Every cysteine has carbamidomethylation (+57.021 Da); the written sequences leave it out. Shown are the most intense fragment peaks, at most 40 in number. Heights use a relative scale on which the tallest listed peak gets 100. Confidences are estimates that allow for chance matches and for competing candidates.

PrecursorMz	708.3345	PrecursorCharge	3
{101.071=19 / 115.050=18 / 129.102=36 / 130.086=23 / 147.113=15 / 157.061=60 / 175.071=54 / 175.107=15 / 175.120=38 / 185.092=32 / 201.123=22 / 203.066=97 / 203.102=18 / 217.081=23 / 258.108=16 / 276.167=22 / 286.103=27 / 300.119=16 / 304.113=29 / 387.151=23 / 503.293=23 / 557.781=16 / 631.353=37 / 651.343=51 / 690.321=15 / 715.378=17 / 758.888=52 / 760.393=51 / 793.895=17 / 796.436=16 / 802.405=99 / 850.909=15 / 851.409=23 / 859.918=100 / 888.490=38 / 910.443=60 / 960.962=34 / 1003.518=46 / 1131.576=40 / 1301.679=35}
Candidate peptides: {"SDTTDSSQGLQDKEQNLTR": "near certain, 99%"}
Modified residues: none
Calculated monoisotopic mass: 2121.9774 Da
Precursor mass error: +2.0 ppm
Bonds covered: 15 of 18
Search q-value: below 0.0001
Protein: Zinc finger C3H1 domain-containing protein (ZFC3H1, O60293)
Residues: 331-349
Taxon: Homo sapiens
Precursor neutral mass: 2121.982 Da
Marked peaks:
101.071  imm(Q)
175.071  a2
175.107  internal-TT-CO
175.120  y1
185.092  internal-TT-H2O
203.066  b2
203.102  internal-TT
217.081  internal-DT
258.108  internal-EQ
276.167  y2
286.103  b3-H2O
304.113  b3
387.151  b4-H2O
503.293  y4
557.781  y9-NH3++
631.353  y5
651.343  y11++
715.378  y12++
758.888  y13++
760.393  y6
793.895  y14-NH3++
802.405  y14++
850.909  y15-H2O++
851.409  y15-NH3++
859.918  y15++
888.490  y7
910.443  y16++
960.962  y17++
1003.518  y8
1131.576  y9
1301.679  y11

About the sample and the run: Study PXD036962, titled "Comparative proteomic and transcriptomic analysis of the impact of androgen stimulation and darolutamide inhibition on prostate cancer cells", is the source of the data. The biological material was derived from Homo sapiens. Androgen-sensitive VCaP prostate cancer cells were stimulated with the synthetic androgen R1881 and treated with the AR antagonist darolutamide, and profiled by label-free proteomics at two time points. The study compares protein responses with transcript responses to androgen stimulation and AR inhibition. The sample: strain: VCaP; material: prostate cancer cell line. Enzyme used for proteolysis: trypsin. Tandem mass spectra were obtained on Q Exactive Plus by means of HCD fragmentation.